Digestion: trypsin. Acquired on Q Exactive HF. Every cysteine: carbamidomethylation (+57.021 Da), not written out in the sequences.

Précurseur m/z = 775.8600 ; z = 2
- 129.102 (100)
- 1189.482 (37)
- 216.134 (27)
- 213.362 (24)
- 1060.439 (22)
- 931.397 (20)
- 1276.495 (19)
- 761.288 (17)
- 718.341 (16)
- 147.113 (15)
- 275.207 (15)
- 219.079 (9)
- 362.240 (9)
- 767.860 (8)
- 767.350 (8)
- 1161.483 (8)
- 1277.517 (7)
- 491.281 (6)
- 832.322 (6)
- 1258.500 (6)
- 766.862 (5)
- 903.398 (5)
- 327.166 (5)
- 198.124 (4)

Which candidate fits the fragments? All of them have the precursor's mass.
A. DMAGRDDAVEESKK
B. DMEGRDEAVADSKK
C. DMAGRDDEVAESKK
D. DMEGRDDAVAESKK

Candidate A. Series b and y, matched ions: 11 for A, 6 for B, 9 for C and 8 for D.

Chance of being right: 0.99
Annotated peaks:
129.102  y1-H2O+
147.113  y1+
198.124  int. SK-H2O
216.134  int. SK
219.079  a2+
275.207  y2+
362.240  y3+
491.281  y4+
718.341  y13++
761.288  b7+
766.862  precursor-H2O++
767.350  precursor-NH3++
832.322  b8+
903.398  a9+
931.397  b9+
1060.439  b10+
1161.483  a11+
1189.482  b11+
1258.500  b12-H2O+
1276.495  b12+